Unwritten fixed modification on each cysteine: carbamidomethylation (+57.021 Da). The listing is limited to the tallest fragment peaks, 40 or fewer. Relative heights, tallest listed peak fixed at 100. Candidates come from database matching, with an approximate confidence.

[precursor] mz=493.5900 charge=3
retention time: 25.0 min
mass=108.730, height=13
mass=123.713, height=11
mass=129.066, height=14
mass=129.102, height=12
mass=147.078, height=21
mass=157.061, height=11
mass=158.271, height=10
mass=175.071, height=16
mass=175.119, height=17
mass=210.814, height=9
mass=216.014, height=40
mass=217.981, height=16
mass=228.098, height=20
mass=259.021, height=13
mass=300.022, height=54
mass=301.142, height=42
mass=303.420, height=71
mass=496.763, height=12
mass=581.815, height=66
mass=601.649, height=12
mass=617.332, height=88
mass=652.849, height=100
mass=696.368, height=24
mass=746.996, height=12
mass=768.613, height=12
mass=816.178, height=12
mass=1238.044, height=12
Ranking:
#1 SSAAGLESEKSTRR, probable
Formula: C58H103N21O24; Explained intensity: 53%; Bonds covered: 6 of 13; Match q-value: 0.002; Taxon: Drosophila virilis
Ion assignments:
ion	m/z
y12(2+)	652.849
y11(2+)	617.332
y10(2+)	581.815
y13(2+)	696.368
a2	147.078
b3-18	228.098
y1	175.119
b2	175.071
AG internal	129.066
y8(2+)	496.763
b2-18	157.061

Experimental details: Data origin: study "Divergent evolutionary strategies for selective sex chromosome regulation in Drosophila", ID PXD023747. Sample from Drosophila virilis. Sample details: treatment: FLAG-only control pull-down; extract: anti-FLAG affinity purification, on-bead tryptic digest. Cleaved with trypsin. MS instrument: Q Exactive HF | fragmentation: HCD.